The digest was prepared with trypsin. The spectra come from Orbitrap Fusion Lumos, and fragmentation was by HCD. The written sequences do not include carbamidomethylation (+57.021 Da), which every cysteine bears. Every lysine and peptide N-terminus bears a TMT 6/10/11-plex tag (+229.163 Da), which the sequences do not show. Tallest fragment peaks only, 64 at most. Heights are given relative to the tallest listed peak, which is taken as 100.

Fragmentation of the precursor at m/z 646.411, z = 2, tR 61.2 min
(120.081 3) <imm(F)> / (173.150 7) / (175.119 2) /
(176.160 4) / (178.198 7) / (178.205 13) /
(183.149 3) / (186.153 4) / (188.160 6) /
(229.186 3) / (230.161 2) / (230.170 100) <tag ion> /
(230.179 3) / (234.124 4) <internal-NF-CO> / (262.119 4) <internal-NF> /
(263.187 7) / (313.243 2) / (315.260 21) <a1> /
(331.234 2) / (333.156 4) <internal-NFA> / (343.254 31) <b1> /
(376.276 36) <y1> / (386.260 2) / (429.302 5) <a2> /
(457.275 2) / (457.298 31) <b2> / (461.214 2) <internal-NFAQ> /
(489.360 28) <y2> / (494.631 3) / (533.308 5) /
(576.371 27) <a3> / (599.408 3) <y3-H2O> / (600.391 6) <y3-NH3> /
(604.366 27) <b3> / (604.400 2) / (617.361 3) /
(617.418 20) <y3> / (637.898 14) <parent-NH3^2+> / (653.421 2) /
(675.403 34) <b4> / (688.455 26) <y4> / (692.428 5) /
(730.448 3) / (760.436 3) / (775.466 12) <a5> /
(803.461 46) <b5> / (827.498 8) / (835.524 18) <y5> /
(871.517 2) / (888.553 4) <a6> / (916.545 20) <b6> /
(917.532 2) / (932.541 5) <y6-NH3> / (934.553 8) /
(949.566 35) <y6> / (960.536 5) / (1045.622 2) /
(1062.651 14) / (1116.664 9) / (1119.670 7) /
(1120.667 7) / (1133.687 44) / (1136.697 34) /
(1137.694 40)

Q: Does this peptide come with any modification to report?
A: No, there is none to report.

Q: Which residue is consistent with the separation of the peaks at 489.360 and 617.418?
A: It works out to 128.058, which fits glutamine (Q) (residue mass 128.059).

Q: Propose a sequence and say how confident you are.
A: LNFAQLK - 99%

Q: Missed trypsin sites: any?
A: The peptide contains none.

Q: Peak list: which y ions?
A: y1, y2, y3, y4, y5 and y6.

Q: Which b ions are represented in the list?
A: b1, b2, b3, b4, b5 and b6.

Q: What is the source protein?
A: Medium-chain acyl-CoA ligase ACSF2, mitochondrial (Acsf2, Q8VCW8), residues 100 to 106.